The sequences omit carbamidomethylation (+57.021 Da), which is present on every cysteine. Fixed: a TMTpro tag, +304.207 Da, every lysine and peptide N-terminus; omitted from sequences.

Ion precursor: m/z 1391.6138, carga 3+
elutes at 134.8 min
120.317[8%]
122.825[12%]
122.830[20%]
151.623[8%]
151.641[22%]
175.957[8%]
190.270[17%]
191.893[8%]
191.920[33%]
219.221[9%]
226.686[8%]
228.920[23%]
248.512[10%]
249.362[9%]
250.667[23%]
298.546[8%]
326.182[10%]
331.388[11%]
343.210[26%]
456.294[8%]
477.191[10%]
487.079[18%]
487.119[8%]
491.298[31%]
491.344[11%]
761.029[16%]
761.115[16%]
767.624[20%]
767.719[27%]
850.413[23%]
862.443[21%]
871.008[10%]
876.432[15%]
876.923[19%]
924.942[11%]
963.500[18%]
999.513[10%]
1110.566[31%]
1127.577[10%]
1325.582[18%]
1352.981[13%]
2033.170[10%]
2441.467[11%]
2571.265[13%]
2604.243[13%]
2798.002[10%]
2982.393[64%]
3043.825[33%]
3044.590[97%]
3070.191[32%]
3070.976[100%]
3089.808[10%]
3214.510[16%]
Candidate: DSLDDLFPNEDEQS(ph)PAPS(ph)PGGGDVAAQHGGYEIPAR [high]
Modifications: phosphorylation on S14 and phosphorylation on S18
Formula: C166[13C]7H261N45[15N]2O69P2
Precursor error: +4.4 ppm
Explained intensity: 15%
Cleavages seen: 7 of 35
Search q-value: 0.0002
Protein match: Kinesin light chain 2 (Klc2, O88448)
Position in protein: 161-196
Observed mass: 4171.820 Da
Residues whose order the peaks leave open: D1-D5, P8-S18, P19-H28, G29-E32, P34-R36
Labelled peaks: 343.210: y3 +PAR; 456.294: y4 +I; 862.443: y8; 876.432: y18 2+; 850.413: b5; 963.500: b6 +L; 1110.566: b7 +F; 326.182: y3-NH3

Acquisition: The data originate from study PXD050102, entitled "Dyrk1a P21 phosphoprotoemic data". The sample was taken from Mus musculus. The sample: material: whole brain; time: postnatal day 21; extract: phosphopeptide immunoaffinity enrichment. Protein cleavage by trypsin. The measurements used Orbitrap Fusion as the mass spectrometer and HCD for fragmentation.